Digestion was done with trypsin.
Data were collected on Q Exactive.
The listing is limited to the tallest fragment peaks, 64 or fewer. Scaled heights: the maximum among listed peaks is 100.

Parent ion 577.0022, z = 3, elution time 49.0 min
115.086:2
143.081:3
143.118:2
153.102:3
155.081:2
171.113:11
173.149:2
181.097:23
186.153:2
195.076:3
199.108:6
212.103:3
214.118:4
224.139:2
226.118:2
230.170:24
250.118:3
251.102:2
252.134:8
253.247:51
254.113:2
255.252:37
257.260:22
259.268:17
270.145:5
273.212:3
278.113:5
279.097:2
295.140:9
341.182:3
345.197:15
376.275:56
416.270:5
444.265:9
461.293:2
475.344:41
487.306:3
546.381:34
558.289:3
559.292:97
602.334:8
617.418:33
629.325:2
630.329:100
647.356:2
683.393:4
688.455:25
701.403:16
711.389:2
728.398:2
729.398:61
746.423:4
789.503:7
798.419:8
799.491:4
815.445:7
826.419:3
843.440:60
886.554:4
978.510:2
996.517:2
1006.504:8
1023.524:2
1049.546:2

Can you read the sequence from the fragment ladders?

The uncharged mass of the precursor at m/z 577.0022 (3+) is 1727.985 Da.

y ions read from the C-terminal end; the starting point is water plus a proton (19.018):
y1 376.275: +357.257 = K(+229.16)
y2 475.344: +99.069 = V
y3 546.381: +71.037 = A
y4 617.418: +71.037 = A
y5 688.455: +71.037 = A
y6 789.503: +101.048 = T
y7 886.554: +97.051 = P
Subtract the last y ion from the whole peptide (MH+): 842.44 = an unassigned stretch

From the N-terminus, the b series, with one proton (1.007) as its origin:
b1 345.197: +344.190 = D with the terminal +229.16
b2 444.265: +99.068 = V
b3 559.292: +115.027 = D
b4 630.329: +71.037 = A
b5 729.398: +99.069 = V
b6 843.440: +114.042 = N

Calculated mass 1727.982 Da; matched peptide (+229.16)-DVDAVNPTAAAVK(+229.16).

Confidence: very high, 99%
Assigned peaks: 115.09 AA-CO internal; 143.08 AA internal; 143.12 AV-CO internal; 171.11 AV internal; 181.10 PT-H2O internal; 199.11 PT internal; 212.10 NP internal; 214.12 VN internal; 230.17 whole tag; 252.13 PTA-H2O internal; 270.15 PTA internal; 341.18 PTAA internal; 345.20 b(1); 376.28 y(1); 416.27 a(2); 444.27 b(2); 475.34 y(2); 546.38 y(3); 559.29 b(3); 602.33 a(4); 617.42 y(4); 630.33 b(4); 688.46 y(5); 701.40 a(5); 711.39 b(5)-H2O; 729.40 b(5); 789.50 y(6); 815.45 a(6); 826.42 b(6)-NH3; 843.44 b(6); 886.55 y(7); 1023.52 b(8)-H2O